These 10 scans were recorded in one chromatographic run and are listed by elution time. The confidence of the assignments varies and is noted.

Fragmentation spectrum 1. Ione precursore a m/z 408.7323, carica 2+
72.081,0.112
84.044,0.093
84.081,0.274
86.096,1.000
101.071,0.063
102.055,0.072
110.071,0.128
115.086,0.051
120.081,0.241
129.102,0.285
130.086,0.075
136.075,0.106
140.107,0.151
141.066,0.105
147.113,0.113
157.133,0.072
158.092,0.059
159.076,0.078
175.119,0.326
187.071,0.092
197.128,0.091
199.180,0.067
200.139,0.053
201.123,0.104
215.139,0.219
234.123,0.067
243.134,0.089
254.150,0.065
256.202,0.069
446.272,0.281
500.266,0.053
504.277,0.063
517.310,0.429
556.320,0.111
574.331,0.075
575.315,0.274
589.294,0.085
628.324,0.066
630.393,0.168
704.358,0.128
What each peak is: 175.119: y1 | 446.272: y3 | 517.310: y4 | 630.393: y5 | 187.071: b2 | 158.092: y1-NH3 | 159.076: a2 | 86.096: immonium L/I
Peptide call: ADLASK[Propionyl]R (0.90)

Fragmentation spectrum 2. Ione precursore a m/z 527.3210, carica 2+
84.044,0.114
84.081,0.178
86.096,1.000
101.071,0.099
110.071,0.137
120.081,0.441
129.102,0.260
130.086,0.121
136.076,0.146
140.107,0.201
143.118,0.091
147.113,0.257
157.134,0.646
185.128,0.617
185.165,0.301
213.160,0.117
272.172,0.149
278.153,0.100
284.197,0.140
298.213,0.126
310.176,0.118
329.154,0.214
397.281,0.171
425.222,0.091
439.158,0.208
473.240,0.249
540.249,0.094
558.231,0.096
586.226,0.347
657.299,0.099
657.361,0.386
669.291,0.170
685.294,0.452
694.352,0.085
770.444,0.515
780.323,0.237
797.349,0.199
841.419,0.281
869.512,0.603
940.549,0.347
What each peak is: 147.113: y1 | 310.176: y2 | 473.240: y3 | 657.361: y4 | 770.444: y5 | 869.512: y6 | 940.549: y7 | 185.128: b2 | 284.197: b3 | 397.281: b4 | 129.102: y1-H2O | 130.086: y1-NH3 | 157.134: a2 | 185.165: internal VL-CO | 213.160: internal VL | 298.213: internal LK[Propionyl] | 84.081: immonium K-NH3 | 86.096: immonium L/I | 136.076: immonium Y
Peptide call: LAVLK[Propionyl]YYK (0.90)

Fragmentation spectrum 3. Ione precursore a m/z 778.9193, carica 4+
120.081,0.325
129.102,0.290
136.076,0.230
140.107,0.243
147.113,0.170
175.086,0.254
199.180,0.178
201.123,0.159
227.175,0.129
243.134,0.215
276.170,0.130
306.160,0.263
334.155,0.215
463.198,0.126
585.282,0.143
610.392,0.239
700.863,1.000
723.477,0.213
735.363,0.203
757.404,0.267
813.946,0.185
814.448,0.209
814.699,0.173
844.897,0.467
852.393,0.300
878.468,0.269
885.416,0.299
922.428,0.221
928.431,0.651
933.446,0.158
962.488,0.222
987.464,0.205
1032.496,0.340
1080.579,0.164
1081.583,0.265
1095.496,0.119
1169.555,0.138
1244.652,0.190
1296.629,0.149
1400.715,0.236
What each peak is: 147.113: y1 | 1400.715: y12 | 700.863: y12^2 | 757.404: y13^2 | 813.946: y14^2 | 878.468: y15^2 | 227.175: b2 | 610.392: b5 | 723.477: b6 | 1244.652: b11 | 129.102: y1-H2O | 199.180: a2 | 136.076: immonium Y | 814.448: y14^2 isotope
Peptide call: IIAQK[Propionyl]IYGADDIELLPEAQHKAEVYTK (0.35)

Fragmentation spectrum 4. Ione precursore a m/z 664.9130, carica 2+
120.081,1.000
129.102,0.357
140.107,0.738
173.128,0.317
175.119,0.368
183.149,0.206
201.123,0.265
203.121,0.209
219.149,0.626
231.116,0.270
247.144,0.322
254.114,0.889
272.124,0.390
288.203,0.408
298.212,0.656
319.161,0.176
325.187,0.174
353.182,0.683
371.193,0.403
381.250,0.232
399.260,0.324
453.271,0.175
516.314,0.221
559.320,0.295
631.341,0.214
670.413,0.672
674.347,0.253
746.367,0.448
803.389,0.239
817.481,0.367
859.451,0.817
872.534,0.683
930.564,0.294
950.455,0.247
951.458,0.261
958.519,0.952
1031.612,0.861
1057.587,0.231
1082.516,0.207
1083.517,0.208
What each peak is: 670.413: y6 | 817.481: y7 | 930.564: y8 | 1031.612: y9 | 516.314: y9^2 | 298.212: b2 | 399.260: b3 | 129.102: y1-H2O | 201.123: y2-NH3 | 381.250: b3-H2O | 453.271: internal PLIE | 120.081: immonium F
Peptide call: IK[Propionyl]TLFPLIEAK (0.40)

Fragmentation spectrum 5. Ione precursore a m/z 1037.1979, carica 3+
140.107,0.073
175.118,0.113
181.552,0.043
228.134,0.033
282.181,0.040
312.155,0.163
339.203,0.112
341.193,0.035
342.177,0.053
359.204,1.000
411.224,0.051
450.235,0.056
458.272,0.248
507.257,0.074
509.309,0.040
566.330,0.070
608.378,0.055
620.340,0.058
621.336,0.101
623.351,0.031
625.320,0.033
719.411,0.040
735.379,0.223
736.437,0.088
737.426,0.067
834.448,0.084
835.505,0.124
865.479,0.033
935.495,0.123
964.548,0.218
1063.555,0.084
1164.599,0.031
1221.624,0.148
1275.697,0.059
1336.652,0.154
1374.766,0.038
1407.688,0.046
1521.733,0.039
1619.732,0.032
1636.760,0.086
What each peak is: 175.118: y1 | 359.204: y3 | 458.272: y4 | 621.336: y5 | 735.379: y6 | 834.448: y7 | 935.495: y8 | 1063.555: y9 | 1164.599: y10 | 1221.624: y11 | 1336.652: y12 | 1407.688: y13 | 1521.733: y14 | 1636.760: y15 | 228.134: b2 | 566.330: b5 | 623.351: b6 | 736.437: b7 | 835.505: b8 | 964.548: b9 | 1275.697: b12 | 1374.766: b13 | 737.426: b14^2 | 341.193: y3-H2O | 342.177: y3-NH3 | 1619.732: y15-NH3 | 719.411: b7-NH3 | 282.181: internal PK[Propionyl] | 312.155: internal PVD | 339.203: internal GPK[Propionyl] | 411.224: internal PVDV | 625.320: internal PVDVVD
Peptide call: VQGPK[Propionyl]GLVEPVDVVDNADGTQTVNYVPSR (0.90)

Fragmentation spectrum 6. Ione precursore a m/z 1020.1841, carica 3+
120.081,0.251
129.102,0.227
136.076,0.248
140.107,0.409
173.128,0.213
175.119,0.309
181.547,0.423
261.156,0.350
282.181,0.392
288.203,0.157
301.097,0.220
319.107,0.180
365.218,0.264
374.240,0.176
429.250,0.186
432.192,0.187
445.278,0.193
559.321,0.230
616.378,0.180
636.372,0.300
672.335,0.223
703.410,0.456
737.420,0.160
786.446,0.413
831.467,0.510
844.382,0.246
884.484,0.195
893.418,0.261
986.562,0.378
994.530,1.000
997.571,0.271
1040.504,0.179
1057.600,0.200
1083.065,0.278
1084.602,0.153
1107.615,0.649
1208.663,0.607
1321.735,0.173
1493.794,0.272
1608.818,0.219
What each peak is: 175.119: y1 | 288.203: y2 | 616.378: y5 | 703.410: y6 | 831.467: y7 | 994.530: y8 | 1107.615: y9 | 1208.663: y10 | 1493.794: y13 | 1608.818: y14 | 1083.065: y18^2 | 319.107: b3 | 432.192: b4 | 893.418: b8 | 301.097: b3-H2O | 282.181: internal PK[Propionyl] | 429.250: internal PK[Propionyl]F | 672.335: internal PK[Propionyl]FQD | 120.081: immonium F | 136.076: immonium Y
Peptide call: ASC[Carbamidomethyl]LYGQLPK[Propionyl]FQDGDLTLYQSNTILR via the M+1 peak (0.90)

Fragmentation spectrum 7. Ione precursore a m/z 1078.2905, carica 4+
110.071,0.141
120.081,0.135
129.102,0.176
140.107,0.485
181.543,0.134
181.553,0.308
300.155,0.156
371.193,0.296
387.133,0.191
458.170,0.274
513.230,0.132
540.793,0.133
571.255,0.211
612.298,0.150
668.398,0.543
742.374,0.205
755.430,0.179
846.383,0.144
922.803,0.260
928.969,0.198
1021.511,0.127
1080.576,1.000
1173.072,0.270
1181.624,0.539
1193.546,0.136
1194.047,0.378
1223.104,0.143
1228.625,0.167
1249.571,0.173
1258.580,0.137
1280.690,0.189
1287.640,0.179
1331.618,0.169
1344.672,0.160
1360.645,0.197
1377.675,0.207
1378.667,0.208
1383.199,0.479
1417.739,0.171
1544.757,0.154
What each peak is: 668.398: y6 | 755.430: y7 | 1080.576: y10 | 540.793: y10^2 | 1181.624: y11 | 1280.690: y12 | 1417.739: y13 | 1383.199: y25^2 | 742.374: b7 | 1360.645: b12 | 1544.757: b13 | 129.102: y1-H2O | 300.155: internal DK[Propionyl] | 513.230: internal PGETQ | 612.298: internal PGETQV | 110.071: immonium H | 120.081: immonium F
Peptide call: ADKQEAVFENLDK[Propionyl]PGETQVISYEMLHVTPPMSPPDVLK via the M+1 peak (0.35); ADK[Propionyl]QEAVFENLDKPGETQVISYEMLHVTPPMSPPDVLK via the M+1 peak (0.05)
The doubt is over which residue is modified.

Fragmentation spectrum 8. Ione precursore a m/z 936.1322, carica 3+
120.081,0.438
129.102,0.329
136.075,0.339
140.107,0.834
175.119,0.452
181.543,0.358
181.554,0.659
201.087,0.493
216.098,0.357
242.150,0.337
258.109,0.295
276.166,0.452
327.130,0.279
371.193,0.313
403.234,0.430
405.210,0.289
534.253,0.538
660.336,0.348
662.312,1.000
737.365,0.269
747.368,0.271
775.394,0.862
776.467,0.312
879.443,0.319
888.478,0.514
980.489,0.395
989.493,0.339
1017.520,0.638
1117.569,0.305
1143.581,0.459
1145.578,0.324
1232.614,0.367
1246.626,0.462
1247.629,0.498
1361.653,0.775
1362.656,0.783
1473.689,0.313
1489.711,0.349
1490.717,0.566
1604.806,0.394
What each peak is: 175.119: y1 | 276.166: y2 | 405.210: y3 | 534.253: y4 | 662.312: y5 | 775.394: y6 | 888.478: y7 | 1017.520: y8 | 1145.578: y9 | 1246.626: y10 | 1361.653: y11 | 1489.711: y12 | 403.234: b3 | 660.336: b6 | 747.368: b7 | 989.493: b9 | 216.098: internal SQ | 242.150: internal QL | 258.109: internal QE | 371.193: internal AK[Propionyl]D | 120.081: immonium F | 1247.629: y10 isotope | 1362.656: y11 isotope | 1490.717: y12 isotope
Peptide call: FAK[Propionyl]DAASLESQLQDTQELLQEETR (0.90)

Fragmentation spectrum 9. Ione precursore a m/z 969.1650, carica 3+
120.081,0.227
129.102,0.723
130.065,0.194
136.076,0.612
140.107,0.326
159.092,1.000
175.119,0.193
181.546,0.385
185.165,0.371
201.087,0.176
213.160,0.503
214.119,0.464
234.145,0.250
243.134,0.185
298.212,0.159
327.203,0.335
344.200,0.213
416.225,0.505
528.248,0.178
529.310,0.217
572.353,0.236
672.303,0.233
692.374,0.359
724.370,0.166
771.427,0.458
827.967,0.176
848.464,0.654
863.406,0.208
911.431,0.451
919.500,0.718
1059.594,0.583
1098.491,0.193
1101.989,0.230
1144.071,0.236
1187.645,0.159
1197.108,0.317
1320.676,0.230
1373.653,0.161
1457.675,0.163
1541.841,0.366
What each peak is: 175.119: y1 | 1197.108: y21^2 | 213.160: b2 | 327.203: b3 | 185.165: a2 | 159.092: immonium W
Peptide call: LVNWSC[Carbamidomethyl]TLNSAISDIEVDK[Carbamidomethyl]KELTGR (0.15); LVNWSC[Carbamidomethyl]TLNSAISDIEVDKK[Carbamidomethyl]ELTGR (0.15)
The doubt is over which residue is modified.

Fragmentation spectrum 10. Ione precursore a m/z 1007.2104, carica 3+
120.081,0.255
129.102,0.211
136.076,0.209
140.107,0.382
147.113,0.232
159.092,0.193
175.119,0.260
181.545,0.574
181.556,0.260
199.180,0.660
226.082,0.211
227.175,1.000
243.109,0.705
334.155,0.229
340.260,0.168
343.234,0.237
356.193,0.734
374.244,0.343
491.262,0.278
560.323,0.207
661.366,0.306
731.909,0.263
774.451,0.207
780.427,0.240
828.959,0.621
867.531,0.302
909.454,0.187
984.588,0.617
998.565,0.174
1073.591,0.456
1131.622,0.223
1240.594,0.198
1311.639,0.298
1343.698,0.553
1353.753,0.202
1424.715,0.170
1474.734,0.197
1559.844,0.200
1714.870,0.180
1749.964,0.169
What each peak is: 147.113: y1 | 343.234: y3 | 867.531: y7 | 998.565: y8 | 1353.753: y11 | 1749.964: y14 | 1073.591: y18^2 | 243.109: b2 | 356.193: b3 | 129.102: y1-H2O | 226.082: b2-NH3 | 120.081: immonium F | 159.092: immonium W
Peptide call: NQLIEQFPGIEPWLNQIMPKK[Propionyl]DPVK via the M+1 peak (0.20); NQLIEQFPGIEPWLNQIMPK[Propionyl]KDPVK via the M+1 peak (0.20)
The doubt is over which residue is modified.

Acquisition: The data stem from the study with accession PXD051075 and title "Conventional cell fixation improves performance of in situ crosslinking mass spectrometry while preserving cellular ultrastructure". Species in the dataset: Escherichia coli and Homo sapiens. Recorded for this sample: strain: A549; material: cells; treatment: no fixation; dose: 1 mM labeling reagent; time: 30 min labeling; medium: Ham's F-12K with 10% FBS. The digesting enzyme was trypsin. The mass spectrometer used was Orbitrap Eclipse, with HCD as the fragmentation method.